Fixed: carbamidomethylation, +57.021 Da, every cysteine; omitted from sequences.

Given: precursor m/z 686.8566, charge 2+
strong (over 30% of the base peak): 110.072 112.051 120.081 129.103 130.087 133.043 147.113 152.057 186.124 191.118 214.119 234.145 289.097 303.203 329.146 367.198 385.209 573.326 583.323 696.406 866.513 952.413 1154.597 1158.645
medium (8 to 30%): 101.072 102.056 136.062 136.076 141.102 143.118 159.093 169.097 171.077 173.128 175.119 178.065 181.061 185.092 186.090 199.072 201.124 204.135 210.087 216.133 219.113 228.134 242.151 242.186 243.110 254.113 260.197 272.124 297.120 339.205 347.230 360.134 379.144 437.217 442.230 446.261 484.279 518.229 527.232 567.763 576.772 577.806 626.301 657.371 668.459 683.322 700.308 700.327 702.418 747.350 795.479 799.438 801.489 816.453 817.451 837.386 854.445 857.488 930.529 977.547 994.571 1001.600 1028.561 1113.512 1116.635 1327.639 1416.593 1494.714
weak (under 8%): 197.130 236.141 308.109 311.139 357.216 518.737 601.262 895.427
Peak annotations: y1 (147.11), y2 (260.20), y4 (446.26), y5 (583.32), y6 (696.41), y7 (795.48), y8 (866.51), y9 (994.57), y10 (1154.60), y10(2+) (577.81), b2 (219.11), b3 (379.14), b10 (1113.51), y1-18 (129.10), y1-17 (130.09), y2-18 (242.19), y9-17 (977.55), a2 (191.12), CQA internal (360.13), LHGE internal (437.22), immonium Q (101.07), immonium E (102.06), immonium H (110.07), immonium F (120.08), immonium C(cam) (133.04)
Candidate: AFCQAVLHGEIK [very strong]
Modified residues: only the fixed ones
Matched intensity: 41%
Backbone bonds with an ion: 9 of 11
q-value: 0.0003
Taxon: Mus musculus
Neutral mass: 1371.699 Da
Peptide ends: one end was not made by the enzyme
Order not shown by the fragments: A1-F2, G9-E10

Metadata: The material is from Mus musculus. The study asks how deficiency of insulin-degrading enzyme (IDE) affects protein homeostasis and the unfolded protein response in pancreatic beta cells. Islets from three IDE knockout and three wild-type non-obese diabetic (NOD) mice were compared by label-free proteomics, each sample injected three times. Digested with trypsin. Spectra from timsTOF. Fragments with a clear isotope pattern were recalculated as singly charged ions.